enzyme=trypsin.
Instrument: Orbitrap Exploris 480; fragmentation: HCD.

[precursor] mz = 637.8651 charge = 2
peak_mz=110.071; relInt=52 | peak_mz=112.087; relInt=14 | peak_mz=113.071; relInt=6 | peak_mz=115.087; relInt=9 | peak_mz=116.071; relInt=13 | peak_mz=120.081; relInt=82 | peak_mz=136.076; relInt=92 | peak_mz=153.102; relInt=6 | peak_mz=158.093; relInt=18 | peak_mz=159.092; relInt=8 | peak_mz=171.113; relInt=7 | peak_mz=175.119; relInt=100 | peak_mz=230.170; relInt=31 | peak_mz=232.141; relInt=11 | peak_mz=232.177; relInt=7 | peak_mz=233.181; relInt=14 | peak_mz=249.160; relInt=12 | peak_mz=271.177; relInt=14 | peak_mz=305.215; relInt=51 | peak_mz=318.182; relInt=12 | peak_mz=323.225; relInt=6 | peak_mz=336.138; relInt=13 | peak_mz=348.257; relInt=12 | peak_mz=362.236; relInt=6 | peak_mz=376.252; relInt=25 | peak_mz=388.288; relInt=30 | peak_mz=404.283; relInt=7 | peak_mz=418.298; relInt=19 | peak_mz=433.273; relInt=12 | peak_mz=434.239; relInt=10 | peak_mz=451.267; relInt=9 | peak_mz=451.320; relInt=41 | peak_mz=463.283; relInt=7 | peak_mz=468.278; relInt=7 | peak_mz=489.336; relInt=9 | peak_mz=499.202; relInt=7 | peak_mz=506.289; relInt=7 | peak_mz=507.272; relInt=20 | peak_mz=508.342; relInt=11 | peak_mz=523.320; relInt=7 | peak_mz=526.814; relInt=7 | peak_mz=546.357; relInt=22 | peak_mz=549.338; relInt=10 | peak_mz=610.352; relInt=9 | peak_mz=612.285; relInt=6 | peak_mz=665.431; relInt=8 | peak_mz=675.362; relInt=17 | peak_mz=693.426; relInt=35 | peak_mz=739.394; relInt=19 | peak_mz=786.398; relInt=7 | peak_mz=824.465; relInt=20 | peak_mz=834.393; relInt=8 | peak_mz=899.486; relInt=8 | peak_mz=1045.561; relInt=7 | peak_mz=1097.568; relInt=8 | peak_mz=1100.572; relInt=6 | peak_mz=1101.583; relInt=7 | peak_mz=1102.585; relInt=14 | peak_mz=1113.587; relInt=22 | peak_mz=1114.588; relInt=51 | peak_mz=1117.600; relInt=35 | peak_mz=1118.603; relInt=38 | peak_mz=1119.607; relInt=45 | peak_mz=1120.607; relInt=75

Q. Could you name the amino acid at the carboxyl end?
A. R, arginine.

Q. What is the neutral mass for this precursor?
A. Taking the proton mass 1.00728 off the m/z and then multiplying by 2 gives 1273.716 Da.

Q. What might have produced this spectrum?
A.
  (tmtpro)-ALGFMYIR, 0.99

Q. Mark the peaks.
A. immonium R-17 = 112.087, immonium F = 120.081, immonium Y = 136.076, y1-17 = 158.093, y1 = 175.119, y2-17 = 271.177, tag ion = 305.215, internal LGF = 318.182, internal GFM = 336.138, a1 = 348.257, b1 = 376.252, y3-17 = 434.239, y3 = 451.267, b2 = 489.336, internal GFMY = 499.202, b3 = 546.357, a4 = 665.431, b4 = 693.426, y6 = 786.398, b5 = 824.465, y7 = 899.486